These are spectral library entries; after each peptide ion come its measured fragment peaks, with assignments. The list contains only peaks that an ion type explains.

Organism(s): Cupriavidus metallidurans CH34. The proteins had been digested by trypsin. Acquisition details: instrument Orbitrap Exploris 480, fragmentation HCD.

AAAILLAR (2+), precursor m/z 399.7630
86.096 ... 999 = immonium L/I
115.086 ... 162 = a2
143.081 ... 185 = b2
158.092 ... 62 = y1-NH3
175.119 ... 109 = y1
214.119 ... 103 = b3
229.129 ... 24 = y2-NH3
246.157 ... 27 = y2
298.213 ... 25 = AIL internal
342.214 ... 21 = y3-NH3
359.238 ... 71 = y3
472.323 ... 195 = y4
585.406 ... 101 = y5
656.446 ... 137 = y6
Probability correct: 0.95

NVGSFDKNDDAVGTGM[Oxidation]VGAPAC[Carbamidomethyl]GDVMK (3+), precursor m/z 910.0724
197.092 ... 42 = b2-NH3
198.088 ... 98 = GTG-H2O internal
205.064 ... 113 = GM[Oxidation] internal
214.118 ... 305 = b2
216.096 ... 41 = GTG internal
271.139 ... 81 = b3
278.152 ... 90 = y2
306.112 ... 47 = TGM[Oxidation] internal
333.087 ... 84 = C[Carbamidomethyl]GD internal
358.171 ... 48 = b4
363.132 ... 85 = GTGM[Oxidation] internal
377.223 ... 67 = y3
439.203 ... 178 = y8^2
501.176 ... 262 = PAC[Carbamidomethyl]GD internal
546.736 ... 44 = b10^2
547.240 ... 48 = b10^2 iso1
549.271 ... 116 = y5
582.243 ... 60 = b11^2
701.824 ... 53 = b14-H2O^2
709.302 ... 143 = y6
730.332 ... 54 = b15-H2O^2
780.340 ... 112 = y7
859.364 ... 47 = y8-H2O
877.389 ... 999 = y8
948.429 ... 150 = y9
1005.448 ... 719 = y10
1092.456 ... 80 = b10
1104.511 ... 235 = y11
1163.498 ... 198 = b11
1244.564 ... 76 = b12-H2O
1245.554 ... 110 = b12-NH3
1262.578 ... 154 = b12
1302.552 ... 43 = b13-NH3
1308.564 ... 52 = y13
1466.641 ... 43 = y15
Probability correct: 0.99

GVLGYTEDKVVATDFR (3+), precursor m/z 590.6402
157.097 ... 317 = b2
175.119 ... 250 = y1
304.129 ... 60 = GYT-H2O internal
305.162 ... 49 = y2-NH3
322.141 ... 105 = GYT internal
322.186 ... 999 = y2
346.125 ... 74 = TED internal
474.219 ... 48 = TEDK internal
538.258 ... 98 = y4
573.302 ... 57 = b6-H2O
609.300 ... 331 = y5
708.366 ... 473 = y6
722.366 ... 65 = y12^2
750.877 ... 217 = y13^2
807.430 ... 391 = y7
935.520 ... 139 = y8
945.478 ... 64 = b9-H2O
1050.550 ... 136 = y9
1179.584 ... 123 = y10
1280.635 ... 50 = y11
Probability correct: 0.99